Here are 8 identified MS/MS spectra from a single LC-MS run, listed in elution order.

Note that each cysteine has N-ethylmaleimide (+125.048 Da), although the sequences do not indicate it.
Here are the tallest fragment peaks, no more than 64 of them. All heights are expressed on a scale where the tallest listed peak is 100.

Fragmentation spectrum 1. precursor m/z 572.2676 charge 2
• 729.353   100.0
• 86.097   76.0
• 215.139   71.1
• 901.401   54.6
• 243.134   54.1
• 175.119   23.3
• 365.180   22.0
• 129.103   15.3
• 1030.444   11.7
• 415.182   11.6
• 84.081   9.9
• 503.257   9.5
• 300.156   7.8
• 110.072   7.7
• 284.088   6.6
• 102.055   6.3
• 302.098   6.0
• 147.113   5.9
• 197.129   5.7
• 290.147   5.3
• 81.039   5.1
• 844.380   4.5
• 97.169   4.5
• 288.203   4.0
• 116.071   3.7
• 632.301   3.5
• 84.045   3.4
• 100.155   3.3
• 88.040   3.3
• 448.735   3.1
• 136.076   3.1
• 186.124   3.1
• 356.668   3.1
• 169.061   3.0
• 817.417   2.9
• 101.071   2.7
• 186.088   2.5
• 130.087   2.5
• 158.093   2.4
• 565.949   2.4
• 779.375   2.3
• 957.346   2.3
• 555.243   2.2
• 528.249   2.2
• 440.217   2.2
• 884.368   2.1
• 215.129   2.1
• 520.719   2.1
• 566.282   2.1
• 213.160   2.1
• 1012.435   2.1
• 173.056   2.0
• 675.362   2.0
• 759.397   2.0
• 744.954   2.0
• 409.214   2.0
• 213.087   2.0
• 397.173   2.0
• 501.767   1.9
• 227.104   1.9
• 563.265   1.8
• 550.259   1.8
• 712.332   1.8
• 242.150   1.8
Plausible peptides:
1. LEGDPENVDR 0.99
Share of listed intensity explained: 81%
Marked peaks:
84.045 → imm E-H2O
86.097 → imm L/I
88.040 → imm D
102.055 → imm E
158.093 → y1-NH3
173.056 → GD internal
175.119 → y1
213.087 → DP internal
215.139 → a2
227.104 → PE internal
243.134 → b2
284.088 → EGD-H2O internal
290.147 → y2
300.156 → b3
302.098 → EGD internal
356.668 → y6-NH3(2+)
365.180 → y6(2+)
397.173 → b4-H2O
415.182 → b4
440.217 → PENV internal
503.257 → y4
555.243 → PENVD internal
563.265 → prec-H2O(2+)
632.301 → y5
712.332 → y6-NH3
729.353 → y6
844.380 → y7
884.368 → y8-NH3
901.401 → y8
1012.435 → y9-H2O
1030.444 → y9

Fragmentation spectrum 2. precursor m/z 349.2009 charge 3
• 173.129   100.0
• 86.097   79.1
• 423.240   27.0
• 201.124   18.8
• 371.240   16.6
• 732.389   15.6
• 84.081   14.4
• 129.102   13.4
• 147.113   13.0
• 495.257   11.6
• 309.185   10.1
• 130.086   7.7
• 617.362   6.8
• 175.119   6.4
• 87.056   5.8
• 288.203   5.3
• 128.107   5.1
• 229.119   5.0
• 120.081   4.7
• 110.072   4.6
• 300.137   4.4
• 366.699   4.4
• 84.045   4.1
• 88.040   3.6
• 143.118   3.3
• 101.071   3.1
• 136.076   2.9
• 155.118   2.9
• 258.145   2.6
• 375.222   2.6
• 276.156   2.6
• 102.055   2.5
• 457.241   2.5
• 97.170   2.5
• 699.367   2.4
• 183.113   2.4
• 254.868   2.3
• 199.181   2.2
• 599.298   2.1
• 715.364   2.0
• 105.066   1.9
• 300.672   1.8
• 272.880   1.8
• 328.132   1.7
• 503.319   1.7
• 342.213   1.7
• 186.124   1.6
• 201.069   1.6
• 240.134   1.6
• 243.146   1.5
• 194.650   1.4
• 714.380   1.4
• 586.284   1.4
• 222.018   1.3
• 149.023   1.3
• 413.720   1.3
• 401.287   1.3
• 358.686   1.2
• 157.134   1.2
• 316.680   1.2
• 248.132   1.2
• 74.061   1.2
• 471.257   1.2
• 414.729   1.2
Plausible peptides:
1. SILDNKVEK 0.99
Share of listed intensity explained: 77%
Marked peaks:
74.061 → y1(2+)
84.045 → imm E-H2O
84.081 → imm K-NH3
86.097 → imm L/I
87.056 → imm N
88.040 → imm D
102.055 → imm E
129.102 → y1-H2O
130.086 → y1-NH3
147.113 → y1
173.129 → a2
183.113 → b2-H2O
201.124 → b2
229.119 → LD internal
243.146 → NK internal
258.145 → y2-H2O
276.156 → y2
300.672 → y5-NH3(2+)
309.185 → y5(2+)
342.213 → NKV internal
366.699 → y6(2+)
375.222 → y3
414.729 → y7-NH3(2+)
423.240 → y7(2+)
457.241 → DNKV internal
471.257 → LDNK internal
503.319 → y4
617.362 → y5
714.380 → y6-H2O
715.364 → y6-NH3
732.389 → y6

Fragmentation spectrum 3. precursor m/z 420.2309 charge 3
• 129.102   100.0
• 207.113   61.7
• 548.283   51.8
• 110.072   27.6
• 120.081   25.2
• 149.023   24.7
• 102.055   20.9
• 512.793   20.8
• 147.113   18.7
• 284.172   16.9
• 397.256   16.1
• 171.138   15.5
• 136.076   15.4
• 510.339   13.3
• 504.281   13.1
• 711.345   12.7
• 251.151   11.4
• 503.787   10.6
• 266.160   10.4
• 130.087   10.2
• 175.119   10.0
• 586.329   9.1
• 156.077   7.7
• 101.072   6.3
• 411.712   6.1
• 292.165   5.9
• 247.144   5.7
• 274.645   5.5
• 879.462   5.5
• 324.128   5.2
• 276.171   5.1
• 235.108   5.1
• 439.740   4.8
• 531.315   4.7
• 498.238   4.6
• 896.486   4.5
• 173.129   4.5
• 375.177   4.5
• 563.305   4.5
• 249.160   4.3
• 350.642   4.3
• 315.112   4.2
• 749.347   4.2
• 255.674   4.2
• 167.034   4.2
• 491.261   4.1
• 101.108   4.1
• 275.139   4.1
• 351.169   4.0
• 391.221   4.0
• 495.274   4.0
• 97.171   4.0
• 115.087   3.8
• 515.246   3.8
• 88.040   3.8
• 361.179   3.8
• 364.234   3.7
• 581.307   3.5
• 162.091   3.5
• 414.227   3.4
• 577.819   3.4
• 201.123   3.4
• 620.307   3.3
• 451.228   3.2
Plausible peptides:
1. SFKQEELLHK 0.99
Share of listed intensity explained: 73%
Marked peaks:
101.072 → imm Q
101.108 → imm K
102.055 → imm E
110.072 → imm H
120.081 → imm F
129.102 → y1-H2O
130.087 → y1-NH3
147.113 → y1
207.113 → a2
235.108 → b2
251.151 → LH internal
255.674 → y4(2+)
266.160 → y2-H2O
276.171 → FK internal
284.172 → y2
364.234 → LLH internal
375.177 → b6(2+)
391.221 → y9(3+)
397.256 → y3
414.227 → prec-H2O(3+)
439.740 → y7-H2O(2+)
491.261 → b4
503.787 → y8-H2O(2+)
504.281 → y8-NH3(2+)
510.339 → y4
512.793 → y8(2+)
515.246 → KQEE internal
548.283 → b9-NH3(2+)
577.819 → y9-NH3(2+)
586.329 → y9(2+)
620.307 → b5
749.347 → b6
879.462 → y7-NH3
896.486 → y7

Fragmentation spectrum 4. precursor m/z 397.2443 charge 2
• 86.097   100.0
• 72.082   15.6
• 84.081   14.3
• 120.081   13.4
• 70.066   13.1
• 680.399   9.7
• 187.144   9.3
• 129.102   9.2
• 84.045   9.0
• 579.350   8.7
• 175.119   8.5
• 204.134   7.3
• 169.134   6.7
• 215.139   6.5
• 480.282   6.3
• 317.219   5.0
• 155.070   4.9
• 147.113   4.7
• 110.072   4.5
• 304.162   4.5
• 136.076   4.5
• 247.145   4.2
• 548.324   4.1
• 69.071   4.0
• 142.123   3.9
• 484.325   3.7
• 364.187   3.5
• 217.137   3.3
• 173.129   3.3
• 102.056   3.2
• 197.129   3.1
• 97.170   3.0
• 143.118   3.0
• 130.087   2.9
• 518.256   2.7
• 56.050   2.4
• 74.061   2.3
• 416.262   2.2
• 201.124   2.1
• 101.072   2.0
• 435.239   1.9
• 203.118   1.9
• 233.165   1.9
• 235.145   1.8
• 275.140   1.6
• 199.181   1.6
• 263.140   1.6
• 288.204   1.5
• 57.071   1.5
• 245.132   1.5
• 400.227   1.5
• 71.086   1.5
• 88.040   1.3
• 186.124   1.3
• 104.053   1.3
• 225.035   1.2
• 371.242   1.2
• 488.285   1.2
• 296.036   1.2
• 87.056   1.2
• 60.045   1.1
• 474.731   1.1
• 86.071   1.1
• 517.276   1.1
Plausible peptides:
1. ITVYLGK 0.99
Share of listed intensity explained: 62%
Marked peaks:
72.082 → imm V
74.061 → imm T
84.081 → imm K-NH3
86.097 → imm L/I
129.102 → y1-H2O
130.087 → y1-NH3
136.076 → imm Y
147.113 → y1
173.129 → TV-CO internal
186.124 → y2-H2O
187.144 → a2
197.129 → b2-H2O
201.124 → TV internal
204.134 → y2
215.139 → b2
235.145 → VY-CO internal
263.140 → VY internal
317.219 → y3
364.187 → TVY internal
480.282 → y4
579.350 → y5
680.399 → y6

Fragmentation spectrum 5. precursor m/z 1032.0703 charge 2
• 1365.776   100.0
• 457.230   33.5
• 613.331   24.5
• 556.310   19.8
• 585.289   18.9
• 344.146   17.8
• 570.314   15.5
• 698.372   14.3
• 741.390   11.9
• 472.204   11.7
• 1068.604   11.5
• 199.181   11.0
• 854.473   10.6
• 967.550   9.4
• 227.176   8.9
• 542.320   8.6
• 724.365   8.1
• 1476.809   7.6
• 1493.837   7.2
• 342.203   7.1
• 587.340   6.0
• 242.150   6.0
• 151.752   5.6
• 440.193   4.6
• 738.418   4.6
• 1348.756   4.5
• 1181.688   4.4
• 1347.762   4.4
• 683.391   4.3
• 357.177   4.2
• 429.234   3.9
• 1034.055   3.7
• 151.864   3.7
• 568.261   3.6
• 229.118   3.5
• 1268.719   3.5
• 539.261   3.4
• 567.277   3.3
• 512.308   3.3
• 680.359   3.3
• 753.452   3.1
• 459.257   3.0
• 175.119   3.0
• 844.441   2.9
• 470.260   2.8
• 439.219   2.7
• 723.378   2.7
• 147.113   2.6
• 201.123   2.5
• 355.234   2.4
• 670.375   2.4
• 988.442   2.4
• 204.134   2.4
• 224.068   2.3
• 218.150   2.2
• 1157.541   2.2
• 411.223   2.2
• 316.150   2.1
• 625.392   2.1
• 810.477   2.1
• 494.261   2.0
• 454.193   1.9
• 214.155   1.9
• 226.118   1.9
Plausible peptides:
1. IIDDLQPSLTLIQGPPGTGK 0.99
Share of listed intensity explained: 83%
Marked peaks:
147.113 → y1
199.181 → a2
201.123 → SL internal
204.134 → y2
214.155 → LQ-CO internal
226.118 → QP internal
227.176 → b2
229.118 → ID internal
242.150 → LQ internal
342.203 → b3
344.146 → IDD internal
355.234 → LIQ internal
357.177 → DLQ internal
429.234 → a4
439.219 → b4-H2O
457.230 → b4
459.257 → y5
472.204 → DDLQ internal
512.308 → PSLTL internal
542.320 → a5
556.310 → y6
570.314 → b5
613.331 → y7
625.392 → PSLTLI internal
670.375 → a6
680.359 → b6-H2O
683.391 → y14(2+)
698.372 → b6
723.378 → y8-H2O
724.365 → y8-NH3
738.418 → y15-H2O(2+)
741.390 → y8
854.473 → y9
967.550 → y10
1068.604 → y11
1181.688 → y12
1268.719 → y13
1347.762 → y14-H2O
1348.756 → y14-NH3
1365.776 → y14
1476.809 → y15-NH3
1493.837 → y15

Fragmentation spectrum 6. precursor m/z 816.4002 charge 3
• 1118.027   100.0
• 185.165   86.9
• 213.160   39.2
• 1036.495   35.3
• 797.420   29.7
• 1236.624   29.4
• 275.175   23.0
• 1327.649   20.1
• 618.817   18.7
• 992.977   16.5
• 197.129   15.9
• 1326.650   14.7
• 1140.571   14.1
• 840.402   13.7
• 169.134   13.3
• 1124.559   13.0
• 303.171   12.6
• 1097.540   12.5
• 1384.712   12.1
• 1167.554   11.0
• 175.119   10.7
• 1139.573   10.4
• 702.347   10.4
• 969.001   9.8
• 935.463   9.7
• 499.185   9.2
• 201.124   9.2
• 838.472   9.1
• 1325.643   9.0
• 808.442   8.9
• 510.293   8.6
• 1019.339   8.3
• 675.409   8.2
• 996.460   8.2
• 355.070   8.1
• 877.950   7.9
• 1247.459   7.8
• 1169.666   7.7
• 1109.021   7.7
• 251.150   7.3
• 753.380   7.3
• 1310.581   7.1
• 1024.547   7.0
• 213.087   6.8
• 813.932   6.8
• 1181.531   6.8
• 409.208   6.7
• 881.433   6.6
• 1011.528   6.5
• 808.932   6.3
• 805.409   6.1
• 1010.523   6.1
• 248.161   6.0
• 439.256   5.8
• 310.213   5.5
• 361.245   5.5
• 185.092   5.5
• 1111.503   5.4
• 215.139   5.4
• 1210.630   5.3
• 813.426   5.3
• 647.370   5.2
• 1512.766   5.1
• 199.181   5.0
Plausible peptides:
1. IVYSDDELQFIKDQGSSLFDK 0.99
Share of listed intensity explained: 46%
Marked peaks:
185.165 → a2
201.124 → SL internal
213.160 → b2
409.208 → y3
753.380 → y7
813.426 → y14(2+)
813.932 → y14(2+) isotope
877.950 → y15(2+)
881.433 → y8
935.463 → y16(2+)
992.977 → y17(2+)
996.460 → y9
1036.495 → y18(2+)
1109.021 → y19-H2O(2+)
1118.027 → y19(2+)
1124.559 → y10
1167.554 → y20(2+)
1384.712 → y12
1512.766 → y13

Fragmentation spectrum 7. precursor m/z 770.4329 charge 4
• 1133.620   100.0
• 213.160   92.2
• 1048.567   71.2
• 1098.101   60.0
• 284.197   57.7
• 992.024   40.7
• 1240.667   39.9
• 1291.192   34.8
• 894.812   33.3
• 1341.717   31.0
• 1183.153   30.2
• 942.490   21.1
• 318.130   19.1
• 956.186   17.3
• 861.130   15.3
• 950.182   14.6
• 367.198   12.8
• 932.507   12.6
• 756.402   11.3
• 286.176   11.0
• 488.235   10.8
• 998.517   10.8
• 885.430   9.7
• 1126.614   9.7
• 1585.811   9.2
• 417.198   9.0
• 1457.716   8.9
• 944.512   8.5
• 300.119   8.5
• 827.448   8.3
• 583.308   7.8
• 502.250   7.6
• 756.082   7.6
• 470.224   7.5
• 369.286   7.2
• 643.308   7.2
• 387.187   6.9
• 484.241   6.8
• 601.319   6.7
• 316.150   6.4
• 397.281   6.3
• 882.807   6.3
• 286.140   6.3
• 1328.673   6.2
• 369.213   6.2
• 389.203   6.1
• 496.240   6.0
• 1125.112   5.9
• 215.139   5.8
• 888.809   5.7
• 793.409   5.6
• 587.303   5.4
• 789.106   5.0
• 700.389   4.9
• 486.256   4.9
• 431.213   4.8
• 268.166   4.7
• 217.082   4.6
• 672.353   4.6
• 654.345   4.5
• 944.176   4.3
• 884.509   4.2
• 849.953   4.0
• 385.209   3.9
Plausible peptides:
1. VLALTTDVAVIVNAIKESDKLELFEGYK 0.99
Share of listed intensity explained: 87%
Marked peaks:
213.160 → b2
215.139 → LT internal
217.082 → TD internal
268.166 → ALT-H2O internal
284.197 → b3
286.140 → DVA internal
286.176 → ALT internal
300.119 → TTD-H2O internal
316.150 → TDV internal
318.130 → TTD internal
367.198 → y3
369.286 → a4
385.209 → DVAV internal
387.187 → TDVA internal
397.281 → b4
417.198 → TTDV internal
431.213 → LTTD internal
486.256 → DKLE internal
496.240 → y4
643.308 → y5
756.082 → y20(3+)
789.106 → y21(3+)
793.409 → y13(2+)
827.448 → y22(3+)
849.953 → y14(2+)
861.130 → y23(3+)
884.509 → b9
885.430 → y7
894.812 → y24(3+)
932.507 → y25(3+)
942.490 → y16(2+)
956.186 → y26(3+)
992.024 → y17(2+)
998.517 → y8
1048.567 → y18(2+)
1098.101 → y19(2+)
1125.112 → y20-NH3(2+)
1126.614 → y9
1133.620 → y20(2+)
1183.153 → y21(2+)
1240.667 → y22(2+)
1291.192 → y23(2+)
1328.673 → y11
1341.717 → y24(2+)
1457.716 → y12
1585.811 → y13

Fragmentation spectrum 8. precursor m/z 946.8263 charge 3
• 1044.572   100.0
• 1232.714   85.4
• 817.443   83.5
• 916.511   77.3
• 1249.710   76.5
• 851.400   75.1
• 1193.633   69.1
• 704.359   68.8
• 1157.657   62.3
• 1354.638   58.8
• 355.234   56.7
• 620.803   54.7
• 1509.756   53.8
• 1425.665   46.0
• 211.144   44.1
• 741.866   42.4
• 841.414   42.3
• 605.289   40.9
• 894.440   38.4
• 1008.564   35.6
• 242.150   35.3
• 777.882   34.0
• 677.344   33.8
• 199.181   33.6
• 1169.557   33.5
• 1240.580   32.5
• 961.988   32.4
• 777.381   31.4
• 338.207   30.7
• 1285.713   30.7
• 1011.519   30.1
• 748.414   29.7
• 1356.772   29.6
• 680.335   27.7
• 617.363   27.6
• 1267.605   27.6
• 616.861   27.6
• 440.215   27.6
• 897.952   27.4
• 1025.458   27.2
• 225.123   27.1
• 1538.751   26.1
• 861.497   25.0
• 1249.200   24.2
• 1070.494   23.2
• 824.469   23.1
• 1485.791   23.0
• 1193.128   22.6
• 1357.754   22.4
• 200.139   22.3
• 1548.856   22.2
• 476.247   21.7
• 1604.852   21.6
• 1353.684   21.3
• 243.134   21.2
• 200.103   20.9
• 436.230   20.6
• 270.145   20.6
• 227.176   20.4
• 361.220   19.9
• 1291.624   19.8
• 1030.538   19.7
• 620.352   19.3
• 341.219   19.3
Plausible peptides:
1. KHEGFENDLVALEAQLQVLVEDSVR 0.99
Share of listed intensity explained: 45%
Marked peaks:
200.103 → AQ internal
225.123 → LE-H2O internal
242.150 → QL internal
243.134 → LE internal
341.219 → LQV internal
361.220 → y3
476.247 → y4
605.289 → y5
620.803 → b11(2+)
677.344 → b12(2+)
704.359 → y6
741.866 → b13(2+)
777.381 → b14(2+)
777.882 → b14(2+) isotope
817.443 → y7
841.414 → b15(2+)
897.952 → b16(2+)
916.511 → y8
961.988 → b17(2+)
1011.519 → b18(2+)
1044.572 → y9
1070.494 → b9
1157.657 → y10
1169.557 → b10
1285.713 → y11
1353.684 → b12
1485.791 → y13
Further peaks fit a co-eluting peptide: LLQLASFCNIFELEK [z=2] - b2 227.176, b3 355.234, y9 1267.605, y10 1354.638, y12 1538.751

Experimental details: The sample was obtained from Drosophila melanogaster. Digested with trypsin. The instrument was Q Exactive Plus, and the fragmentation method was HCD.